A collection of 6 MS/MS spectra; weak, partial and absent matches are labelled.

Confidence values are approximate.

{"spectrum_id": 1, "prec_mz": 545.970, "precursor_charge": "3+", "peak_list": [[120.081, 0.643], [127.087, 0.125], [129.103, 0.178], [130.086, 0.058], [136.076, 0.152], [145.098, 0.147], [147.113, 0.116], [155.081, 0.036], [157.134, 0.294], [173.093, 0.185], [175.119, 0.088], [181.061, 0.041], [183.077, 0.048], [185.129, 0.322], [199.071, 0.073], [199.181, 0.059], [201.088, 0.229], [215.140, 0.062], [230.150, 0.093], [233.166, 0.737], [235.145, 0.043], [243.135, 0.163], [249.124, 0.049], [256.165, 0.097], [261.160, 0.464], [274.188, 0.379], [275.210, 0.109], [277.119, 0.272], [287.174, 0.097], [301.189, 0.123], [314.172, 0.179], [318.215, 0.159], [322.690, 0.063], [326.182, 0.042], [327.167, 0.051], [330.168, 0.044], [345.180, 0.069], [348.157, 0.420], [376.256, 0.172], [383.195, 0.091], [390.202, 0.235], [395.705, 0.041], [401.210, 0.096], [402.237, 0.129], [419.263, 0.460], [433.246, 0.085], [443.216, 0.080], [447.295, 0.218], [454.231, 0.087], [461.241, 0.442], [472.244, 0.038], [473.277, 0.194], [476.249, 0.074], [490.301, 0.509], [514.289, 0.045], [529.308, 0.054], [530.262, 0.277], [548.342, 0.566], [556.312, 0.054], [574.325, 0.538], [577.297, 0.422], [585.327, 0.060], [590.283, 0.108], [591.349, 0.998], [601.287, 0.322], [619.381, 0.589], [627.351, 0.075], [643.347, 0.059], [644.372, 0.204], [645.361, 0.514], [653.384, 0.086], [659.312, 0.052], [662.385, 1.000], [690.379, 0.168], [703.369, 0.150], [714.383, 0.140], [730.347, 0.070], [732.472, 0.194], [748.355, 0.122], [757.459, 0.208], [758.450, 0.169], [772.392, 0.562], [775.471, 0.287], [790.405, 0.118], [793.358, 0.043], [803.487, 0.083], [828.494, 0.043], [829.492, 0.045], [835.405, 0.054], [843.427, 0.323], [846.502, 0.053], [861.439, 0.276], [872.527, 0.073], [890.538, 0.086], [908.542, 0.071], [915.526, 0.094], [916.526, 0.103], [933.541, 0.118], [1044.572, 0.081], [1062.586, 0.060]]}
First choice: IFEALESALATATK[Carbamyl]K
Probability correct: 90%
Could also be: none close
Modifications: carbamylation on K14; Formula: C73H122N18O24; Intensity explained: 69%; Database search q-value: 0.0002
Fragment matches: 147.11: y1, 318.22: y2, 419.26: y3, 490.30: y4, 591.35: y5, 662.39: y6, 775.47: y7, 846.50: y8, 933.54: y9, 1062.59: y10, 261.16: b2, 390.20: b3, 461.24: b4, 574.33: b5, 703.37: b6, 790.41: b7, 861.44: b8, 129.10: y1-H2O, 130.09: y1-NH3, 301.19: y2-NH3, 402.24: y3-NH3, 473.28: y4-NH3, 287.17: y5-H2O++, 644.37: y6-H2O, 645.36: y6-NH3, 322.69: y6-H2O++, 757.46: y7-H2O, 758.45: y7-NH3, 828.49: y8-H2O, 915.53: y9-H2O, 1044.57: y10-H2O, 556.31: b5-H2O, 772.39: b7-H2O, 843.43: b8-H2O, 233.17: a2, 433.25: a4, 145.10: int(AT-CO), 155.08: int(AT-H2O), 157.13: int(AL-CO), 173.09: int(AT), 183.08: int(EA-H2O), 185.13: int(AL), 201.09: int(EA), 215.14: int(LE-CO), 243.14: int(LE), 249.12: int(FE-CO), 256.17: int(ALA), 277.12: int(FE), 314.17: int(EAL), 330.17: int(LES), 345.18: int(ATAT), 348.16: int(FEA), 443.22: int(EALE), 120.08: imm F, 829.49: y8-H2O 13C, 916.53: y9-H2O 13C

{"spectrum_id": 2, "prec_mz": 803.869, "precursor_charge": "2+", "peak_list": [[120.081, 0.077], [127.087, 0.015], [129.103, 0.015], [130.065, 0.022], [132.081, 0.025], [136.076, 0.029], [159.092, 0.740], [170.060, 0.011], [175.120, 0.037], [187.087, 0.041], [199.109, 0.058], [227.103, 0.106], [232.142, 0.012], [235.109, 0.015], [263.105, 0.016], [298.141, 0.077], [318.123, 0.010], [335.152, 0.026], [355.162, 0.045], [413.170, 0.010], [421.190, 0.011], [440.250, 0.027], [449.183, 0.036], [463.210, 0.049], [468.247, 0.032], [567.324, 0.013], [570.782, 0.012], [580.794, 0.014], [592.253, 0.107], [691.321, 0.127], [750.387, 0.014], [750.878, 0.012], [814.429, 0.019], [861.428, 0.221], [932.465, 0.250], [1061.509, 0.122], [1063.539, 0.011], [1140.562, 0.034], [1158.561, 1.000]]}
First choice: [Formyl]-SFWPEAGLVEQC[Carbamidomethyl]R
Probability correct: 60%
Could also be: S[Formyl]FWPEAGLVEQC[Carbamidomethyl]R - 25%; something else - 15%
The doubt is over which residue is modified.
Fragment matches for the leading candidate: 175.12: y1, 335.15: y2, 463.21: y3, 592.25: y4, 691.32: y5, 861.43: y7, 932.47: y8, 1061.51: y9, 1158.56: y10, 263.11: b2, 449.18: b3, 318.12: y2-NH3, 570.78: y10-H2O++, 235.11: a2, 421.19: a3, 199.11: int(PE-CO), 227.10: int(PE), 298.14: int(PEA), 355.16: int(PEAG), 468.25: int(PEAGL), 120.08: imm F, 159.09: imm W

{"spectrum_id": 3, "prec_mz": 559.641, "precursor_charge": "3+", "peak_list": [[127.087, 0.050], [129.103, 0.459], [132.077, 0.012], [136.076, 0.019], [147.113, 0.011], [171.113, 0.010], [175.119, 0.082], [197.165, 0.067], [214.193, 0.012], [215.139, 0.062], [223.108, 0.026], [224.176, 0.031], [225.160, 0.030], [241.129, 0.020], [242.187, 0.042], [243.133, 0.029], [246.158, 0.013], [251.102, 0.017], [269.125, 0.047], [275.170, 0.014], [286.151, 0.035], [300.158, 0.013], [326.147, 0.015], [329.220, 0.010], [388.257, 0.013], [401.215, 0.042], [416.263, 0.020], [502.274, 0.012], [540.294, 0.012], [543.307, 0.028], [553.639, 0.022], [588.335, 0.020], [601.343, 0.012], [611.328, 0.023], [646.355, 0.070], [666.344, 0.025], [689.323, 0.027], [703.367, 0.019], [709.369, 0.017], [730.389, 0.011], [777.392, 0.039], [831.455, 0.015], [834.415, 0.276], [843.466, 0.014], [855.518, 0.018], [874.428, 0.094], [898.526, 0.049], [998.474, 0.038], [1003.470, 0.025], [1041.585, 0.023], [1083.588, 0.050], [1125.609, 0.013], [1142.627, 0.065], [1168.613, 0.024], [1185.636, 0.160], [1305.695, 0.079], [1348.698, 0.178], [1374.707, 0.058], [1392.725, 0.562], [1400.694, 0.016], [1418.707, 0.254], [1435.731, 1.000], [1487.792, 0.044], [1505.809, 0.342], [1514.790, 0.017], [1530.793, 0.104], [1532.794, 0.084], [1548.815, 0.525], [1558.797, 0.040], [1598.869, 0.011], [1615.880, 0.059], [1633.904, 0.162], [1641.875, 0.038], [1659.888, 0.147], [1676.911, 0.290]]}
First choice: unknown

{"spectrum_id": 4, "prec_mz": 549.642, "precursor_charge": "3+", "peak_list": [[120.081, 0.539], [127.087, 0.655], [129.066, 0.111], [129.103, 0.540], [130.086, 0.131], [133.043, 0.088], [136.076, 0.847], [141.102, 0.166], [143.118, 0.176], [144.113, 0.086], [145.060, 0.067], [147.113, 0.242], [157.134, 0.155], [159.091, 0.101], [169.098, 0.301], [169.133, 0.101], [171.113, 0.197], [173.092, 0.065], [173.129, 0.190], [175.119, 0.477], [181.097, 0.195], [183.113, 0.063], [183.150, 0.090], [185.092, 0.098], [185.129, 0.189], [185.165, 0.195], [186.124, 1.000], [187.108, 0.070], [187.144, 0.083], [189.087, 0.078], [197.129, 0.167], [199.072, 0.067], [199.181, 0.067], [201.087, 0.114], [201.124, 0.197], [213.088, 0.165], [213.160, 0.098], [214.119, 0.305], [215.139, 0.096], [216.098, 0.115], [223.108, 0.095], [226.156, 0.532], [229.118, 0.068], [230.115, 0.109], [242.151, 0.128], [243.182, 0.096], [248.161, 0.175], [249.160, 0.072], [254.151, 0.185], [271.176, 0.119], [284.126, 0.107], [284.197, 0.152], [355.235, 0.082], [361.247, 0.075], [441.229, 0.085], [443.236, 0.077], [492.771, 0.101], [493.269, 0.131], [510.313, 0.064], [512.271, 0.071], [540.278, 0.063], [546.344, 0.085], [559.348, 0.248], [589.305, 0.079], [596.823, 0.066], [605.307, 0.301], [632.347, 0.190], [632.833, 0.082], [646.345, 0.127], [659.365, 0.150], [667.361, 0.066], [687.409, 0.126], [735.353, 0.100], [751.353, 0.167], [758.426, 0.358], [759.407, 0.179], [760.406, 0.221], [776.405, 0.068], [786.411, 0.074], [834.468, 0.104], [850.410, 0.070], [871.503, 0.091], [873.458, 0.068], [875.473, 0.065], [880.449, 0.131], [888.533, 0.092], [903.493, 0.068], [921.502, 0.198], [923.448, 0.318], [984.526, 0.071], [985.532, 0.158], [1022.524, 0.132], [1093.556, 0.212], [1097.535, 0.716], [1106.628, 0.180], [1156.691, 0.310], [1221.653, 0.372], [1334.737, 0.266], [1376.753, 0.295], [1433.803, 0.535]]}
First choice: NVVLDK[Carbamidomethyl]SFGAPTITK
Probability correct: 65%
Could also be: NVVLD[Carbamidomethyl]KSFGAPTITK - 10%; something else - 25%
The doubt is over which residue is modified.
Fragment matches for the leading candidate: 147.11: y1, 248.16: y2, 361.25: y3, 559.35: y5, 687.41: y7, 834.47: y8, 921.50: y9, 1106.63: y10, 1221.65: y11, 1334.74: y12, 1433.80: y13, 214.12: b2, 129.10: y1-H2O, 130.09: y1-NH3, 271.18: y5-H2O++, 903.49: y9-H2O, 659.37: y12-NH3++, 758.43: y14-NH3++, 186.12: a2, 120.08: imm F

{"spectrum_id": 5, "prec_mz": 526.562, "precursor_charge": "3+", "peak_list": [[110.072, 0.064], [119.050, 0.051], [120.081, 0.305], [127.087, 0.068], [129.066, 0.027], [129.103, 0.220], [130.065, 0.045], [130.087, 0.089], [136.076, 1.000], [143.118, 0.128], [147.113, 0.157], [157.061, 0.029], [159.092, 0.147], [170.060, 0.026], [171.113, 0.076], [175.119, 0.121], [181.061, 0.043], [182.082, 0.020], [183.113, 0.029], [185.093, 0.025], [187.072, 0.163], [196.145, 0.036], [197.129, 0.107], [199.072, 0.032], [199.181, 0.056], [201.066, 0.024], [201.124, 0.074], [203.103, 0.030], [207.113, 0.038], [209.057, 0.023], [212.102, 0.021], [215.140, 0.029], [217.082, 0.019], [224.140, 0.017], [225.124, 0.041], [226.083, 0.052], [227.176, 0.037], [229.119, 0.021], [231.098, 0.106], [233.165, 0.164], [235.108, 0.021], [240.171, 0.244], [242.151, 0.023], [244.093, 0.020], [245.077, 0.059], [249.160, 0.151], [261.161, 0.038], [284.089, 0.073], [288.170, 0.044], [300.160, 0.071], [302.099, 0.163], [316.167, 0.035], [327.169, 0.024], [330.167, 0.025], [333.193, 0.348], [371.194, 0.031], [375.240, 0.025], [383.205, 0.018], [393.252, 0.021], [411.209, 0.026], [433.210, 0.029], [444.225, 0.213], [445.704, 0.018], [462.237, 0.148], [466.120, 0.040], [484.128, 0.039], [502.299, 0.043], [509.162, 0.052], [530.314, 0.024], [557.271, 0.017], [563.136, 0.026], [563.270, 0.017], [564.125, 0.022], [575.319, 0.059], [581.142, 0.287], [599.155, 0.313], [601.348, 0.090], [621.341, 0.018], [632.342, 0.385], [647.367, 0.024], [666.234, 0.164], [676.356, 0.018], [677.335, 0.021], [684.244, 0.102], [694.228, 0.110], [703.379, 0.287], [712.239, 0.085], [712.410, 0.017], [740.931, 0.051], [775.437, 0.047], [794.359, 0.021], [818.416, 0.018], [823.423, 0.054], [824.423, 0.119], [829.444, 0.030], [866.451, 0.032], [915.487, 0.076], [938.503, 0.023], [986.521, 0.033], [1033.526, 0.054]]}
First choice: ENSEDIYAGIEWK plus an aluminium ion in place of three protons (+23.958 Da), site not determined
Probability correct: 90%
Could also be: none close
Fragment matches: 147.11: y1, 333.19: y2, 462.24: y3, 575.32: y4, 632.34: y5, 703.38: y6, 866.45: y7, 244.09: b2, 484.13: b4, 599.16: b5, 712.24: b6, 129.10: y1-H2O, 130.09: y1-NH3, 316.17: y2-NH3, 444.23: y3-H2O, 226.08: b2-H2O, 466.12: b4-H2O, 581.14: b5-H2O, 694.23: b6-H2O, 684.24: a6, 129.07: int(AG), 143.12: int(GI-CO), 171.11: int(GI), 201.12: int(DI-CO), 207.11: int(YA-CO), 229.12: int(DI), 235.11: int(YA), 242.15: int(AGI), 371.19: int(AGIE), 136.08: imm Y, 159.09: imm W

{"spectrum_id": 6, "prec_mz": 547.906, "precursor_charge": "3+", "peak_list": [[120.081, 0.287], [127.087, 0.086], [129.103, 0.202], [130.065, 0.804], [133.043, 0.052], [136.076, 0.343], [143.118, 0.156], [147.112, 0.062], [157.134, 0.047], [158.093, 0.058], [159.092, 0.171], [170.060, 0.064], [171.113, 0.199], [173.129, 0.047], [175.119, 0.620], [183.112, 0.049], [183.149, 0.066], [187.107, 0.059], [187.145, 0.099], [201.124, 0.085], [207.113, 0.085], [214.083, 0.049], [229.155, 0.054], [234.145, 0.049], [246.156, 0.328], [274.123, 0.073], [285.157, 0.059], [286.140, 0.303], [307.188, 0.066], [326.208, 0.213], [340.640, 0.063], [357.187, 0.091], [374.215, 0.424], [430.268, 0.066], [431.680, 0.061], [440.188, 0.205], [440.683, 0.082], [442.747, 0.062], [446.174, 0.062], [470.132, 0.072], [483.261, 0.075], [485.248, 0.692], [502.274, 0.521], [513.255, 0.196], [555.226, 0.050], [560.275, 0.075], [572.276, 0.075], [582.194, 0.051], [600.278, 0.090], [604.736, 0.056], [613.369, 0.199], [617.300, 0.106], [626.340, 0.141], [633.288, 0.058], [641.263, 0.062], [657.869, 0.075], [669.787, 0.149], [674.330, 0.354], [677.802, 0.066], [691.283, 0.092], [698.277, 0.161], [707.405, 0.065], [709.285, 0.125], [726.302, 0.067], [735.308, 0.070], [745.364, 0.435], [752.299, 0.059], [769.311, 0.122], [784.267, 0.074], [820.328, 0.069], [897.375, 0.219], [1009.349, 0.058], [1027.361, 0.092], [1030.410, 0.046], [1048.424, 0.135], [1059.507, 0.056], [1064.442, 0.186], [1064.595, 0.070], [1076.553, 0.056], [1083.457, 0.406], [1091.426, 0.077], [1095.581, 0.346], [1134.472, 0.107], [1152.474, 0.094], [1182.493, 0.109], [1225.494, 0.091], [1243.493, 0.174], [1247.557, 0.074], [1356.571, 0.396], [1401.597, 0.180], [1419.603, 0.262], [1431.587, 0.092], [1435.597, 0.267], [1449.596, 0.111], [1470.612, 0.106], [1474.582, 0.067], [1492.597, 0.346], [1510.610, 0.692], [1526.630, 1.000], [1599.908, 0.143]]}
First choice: IGDLC[Carbamidomethyl]WQAGDQQAR and an aluminium ion in place of three protons (+23.958 Da), position not fixed by the fragments
Probability correct: 90%
Could also be: none close
Fragment matches: 175.12: y1, 246.16: y2, 374.22: y3, 502.27: y4, 641.26: y5, 698.28: y6, 769.31: y7, 897.38: y8, 1083.46: y9, 1243.49: y10, 1356.57: y11, 171.11: b2, 286.14: b3, 158.09: y1-NH3, 357.19: y3-NH3, 485.25: y4-NH3, 340.64: y6-H2O++, 440.19: y8-H2O++, 440.68: y8-NH3++, 669.79: y11-H2O++, 1510.61: y13-H2O, 143.12: a2, 446.17: int(GDLC[Carbamidomethyl]), 133.04: imm C(cam), 159.09: imm W

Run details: The sample comes from Enterobacter cloacae. The digesting enzyme was trypsin. Which instrument? Q Exactive Plus. Peaks come from MaxQuant's processed lists, in which most multiply charged fragments are given as 1+.